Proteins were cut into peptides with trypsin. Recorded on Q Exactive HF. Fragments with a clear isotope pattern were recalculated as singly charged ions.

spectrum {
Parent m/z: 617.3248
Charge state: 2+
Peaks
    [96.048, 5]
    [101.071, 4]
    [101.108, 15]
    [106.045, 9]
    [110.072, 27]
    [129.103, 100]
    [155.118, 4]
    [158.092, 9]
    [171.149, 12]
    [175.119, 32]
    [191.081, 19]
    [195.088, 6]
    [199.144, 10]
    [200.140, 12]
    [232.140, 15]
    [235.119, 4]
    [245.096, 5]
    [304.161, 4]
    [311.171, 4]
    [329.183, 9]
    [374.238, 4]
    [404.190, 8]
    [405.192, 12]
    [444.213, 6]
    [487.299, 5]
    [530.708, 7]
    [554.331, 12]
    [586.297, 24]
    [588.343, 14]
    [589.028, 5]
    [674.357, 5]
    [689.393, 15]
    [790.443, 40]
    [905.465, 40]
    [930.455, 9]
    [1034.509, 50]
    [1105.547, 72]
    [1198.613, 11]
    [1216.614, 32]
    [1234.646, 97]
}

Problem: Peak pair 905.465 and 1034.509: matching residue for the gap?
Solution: Subtraction gives 129.044, which matches the residue mass of glutamate (E) (129.043).

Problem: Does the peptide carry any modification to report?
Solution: No modifications to list.

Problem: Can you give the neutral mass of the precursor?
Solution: With 1.00728 as the proton mass, (m/z − 1.00728) × 2 = 1232.635 Da.

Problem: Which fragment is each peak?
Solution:
* 175.119 = y1+ +R
* 487.299 = y4+ +VVN
* 588.343 = y5+ +T
* 689.393 = y6+ +T
* 790.443 = y7+ +T
* 905.465 = y8+ +D
* 1034.509 = y9+ +E
* 1105.547 = y10+ +A
* 200.140 = b2+ +KA
* 329.183 = b3+ +E
* 444.213 = b4+ +D
* 158.092 = y1-NH3+
* 311.171 = b3-H2O+
* 101.108 = a1+
* 171.149 = internal VV-CO
* 199.144 = internal VV

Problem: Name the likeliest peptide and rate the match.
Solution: KAEDTTTVVNR - high

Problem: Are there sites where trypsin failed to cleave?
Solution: 1, located after K1.

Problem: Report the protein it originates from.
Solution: Septum site-determining protein MinD (minD, A0ABY3YZL3), residues 325 to 335.